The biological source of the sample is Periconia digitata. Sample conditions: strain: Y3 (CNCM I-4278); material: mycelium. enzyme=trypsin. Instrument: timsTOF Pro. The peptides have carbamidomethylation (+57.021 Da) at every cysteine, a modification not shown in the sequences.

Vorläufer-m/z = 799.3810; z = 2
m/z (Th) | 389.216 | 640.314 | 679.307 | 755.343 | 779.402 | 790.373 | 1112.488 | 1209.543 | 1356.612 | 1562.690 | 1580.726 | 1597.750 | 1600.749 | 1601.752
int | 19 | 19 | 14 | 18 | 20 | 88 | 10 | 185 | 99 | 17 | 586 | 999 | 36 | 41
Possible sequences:
- QLFPDEIDHAAADR, strong, 90%
Monoisotopic mass: 1596.7532 Da; Precursor mass error: -3.6 ppm; Cleavages seen: 5 of 13; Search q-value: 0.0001; Protein match: Tail specific protease domain-containing protein (PDIGIT_LOCUS8955, A0A9W4UJK1); Location: 417-430; Protein's organism: Periconia digitata; Neutral mass: 1596.747 Da
Fragment annotation: 389.216 (b3) | 640.314 (y6) | 755.343 (y7) | 790.373 (prec-H2O++) | 1112.488 (y10) | 1209.543 (y11) | 1356.612 (y12) | 1597.750 (prec)